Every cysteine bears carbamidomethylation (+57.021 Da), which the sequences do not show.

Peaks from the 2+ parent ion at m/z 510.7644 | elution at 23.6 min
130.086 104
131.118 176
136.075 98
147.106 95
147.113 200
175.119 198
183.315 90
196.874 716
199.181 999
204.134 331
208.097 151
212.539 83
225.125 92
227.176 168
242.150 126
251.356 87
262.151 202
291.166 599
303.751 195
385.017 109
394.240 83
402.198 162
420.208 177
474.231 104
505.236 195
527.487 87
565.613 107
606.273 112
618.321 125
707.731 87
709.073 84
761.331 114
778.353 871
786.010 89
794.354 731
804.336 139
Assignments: 130.086 (y1-NH3), 147.113 (y1), 199.181 (a2), 204.134 (y2), 227.176 (b2), 291.166 (y3), 402.198 (y4-H2O), 420.208 (y4), 606.273 (y6), 794.354 (y8)
Peptide matches: {"LLSTADESGK": "99%"}
Chemical formula: C42H73N11O18
Theoretical neutral mass: 1019.5135 Da
Precursor error: +0.7 ppm
Matched intensity: 44%
Bond coverage: 6 of 9
Protein: Tetraspanin (TSPAN8, H9H043)
Residues: 127-136
Measured neutral mass: 1019.514 Da

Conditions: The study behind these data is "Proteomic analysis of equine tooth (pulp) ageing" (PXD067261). The material is from Equus caballus. Sample conditions: material: dental pulp of cheek tooth; extract: guanidine hydrochloride extract. Peptides were produced with trypsin as the protease. Instrument = Q Exactive HF.